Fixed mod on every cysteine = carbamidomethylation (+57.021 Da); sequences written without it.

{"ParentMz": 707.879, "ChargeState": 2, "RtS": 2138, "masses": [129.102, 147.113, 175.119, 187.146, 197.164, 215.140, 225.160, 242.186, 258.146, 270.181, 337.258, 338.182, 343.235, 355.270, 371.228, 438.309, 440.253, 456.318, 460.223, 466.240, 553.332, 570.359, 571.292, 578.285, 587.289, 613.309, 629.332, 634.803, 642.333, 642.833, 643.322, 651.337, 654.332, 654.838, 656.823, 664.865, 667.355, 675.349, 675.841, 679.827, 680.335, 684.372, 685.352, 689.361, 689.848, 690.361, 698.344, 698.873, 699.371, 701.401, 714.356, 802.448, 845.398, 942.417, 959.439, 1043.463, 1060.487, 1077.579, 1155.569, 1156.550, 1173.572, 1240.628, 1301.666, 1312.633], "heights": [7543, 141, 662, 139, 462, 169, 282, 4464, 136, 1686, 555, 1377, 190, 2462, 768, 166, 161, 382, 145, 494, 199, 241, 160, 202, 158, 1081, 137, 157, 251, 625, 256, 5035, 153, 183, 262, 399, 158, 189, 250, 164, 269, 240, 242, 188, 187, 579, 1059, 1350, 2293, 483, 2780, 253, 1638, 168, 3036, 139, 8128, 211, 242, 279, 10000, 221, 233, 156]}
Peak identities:
y1: 175.12
y2: 338.18
y3: 466.24
y4: 613.31
y5: 714.36
y6: 845.40
y7: 959.44
y8: 1060.49
y9: 1173.57
y9++: 587.29
y10: 1301.67
y10++: 651.34
b2: 242.19
b3: 355.27
b4: 456.32
b5: 570.36
b6: 701.40
b7: 802.45
b9: 1077.58
b10: 1240.63
y7-NH3: 942.42
y8-NH3: 1043.46
y9-H2O: 1155.57
y9-NH3: 1156.55
y9-H2O++: 578.29
y10-H2O++: 642.33
b2-NH3: 225.16
b3-H2O: 337.26
b4-H2O: 438.31
b5-NH3: 553.33
b6-NH3: 684.37
precursor-H2O++: 698.87
precursor-NH3++: 699.37
IT-CO internal: 187.15
IT internal: 215.14
KIT internal: 343.24
ITNM internal: 460.22
Shortlist:
1. IKITNMTFQYR (prob. 99%)
PTMs: none
Monoisotopic mass: 1413.7439 Da
Matched intensity: 75%
Bond coverage: 10 of 10
Neutral mass: 1413.743 Da
Order taken from the database: none

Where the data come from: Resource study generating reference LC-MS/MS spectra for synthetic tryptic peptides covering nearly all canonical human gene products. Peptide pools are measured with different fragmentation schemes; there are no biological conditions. Sample conditions: run type: standard. Frag. method: HCD. No biological sample was used; the peptides were synthesised.